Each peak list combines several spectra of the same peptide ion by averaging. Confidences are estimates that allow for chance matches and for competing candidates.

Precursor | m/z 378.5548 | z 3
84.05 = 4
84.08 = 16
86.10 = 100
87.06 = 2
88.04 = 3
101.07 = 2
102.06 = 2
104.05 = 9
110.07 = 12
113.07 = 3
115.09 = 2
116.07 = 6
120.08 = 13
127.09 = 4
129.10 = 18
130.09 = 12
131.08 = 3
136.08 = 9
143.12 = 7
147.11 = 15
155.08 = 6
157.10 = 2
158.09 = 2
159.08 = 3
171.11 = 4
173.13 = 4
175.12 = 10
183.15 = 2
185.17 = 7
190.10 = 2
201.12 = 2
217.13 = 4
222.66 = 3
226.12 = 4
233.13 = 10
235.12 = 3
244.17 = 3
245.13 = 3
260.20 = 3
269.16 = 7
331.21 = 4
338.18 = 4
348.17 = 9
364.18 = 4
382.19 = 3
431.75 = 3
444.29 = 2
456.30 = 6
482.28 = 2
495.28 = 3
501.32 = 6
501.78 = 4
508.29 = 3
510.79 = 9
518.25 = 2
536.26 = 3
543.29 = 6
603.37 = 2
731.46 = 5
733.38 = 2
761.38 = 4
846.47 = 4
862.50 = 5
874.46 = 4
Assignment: IGTMARPFLK (99%)
PTMs: none; Chemical formula: C52H88N14O12S; Monoisotopic mass: 1132.6427 Da; Explained intensity: 58%; Bonds covered: 6 of 9
Ion assignments: 84.08 K-NH3 immonium | 86.10 L/I immonium | 104.05 M immonium | 120.08 F immonium | 129.10 y1-H2O | 130.09 y1-NH3 | 131.08 int. GT-CO | 143.12 a2 | 147.11 y1 | 159.08 int. GT | 171.11 b2 | 217.13 int. PF-CO | 244.17 a3 | 245.13 int. PF | 260.20 y2 | 431.75 y7++ | 482.28 y8++ | 501.78 y9-H2O++ | 510.79 y9++ | 731.46 y6 | 846.47 a8 | 862.50 y7 | 874.46 b8

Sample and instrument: Derived from Escherichia coli. Fragmentation method: HCD.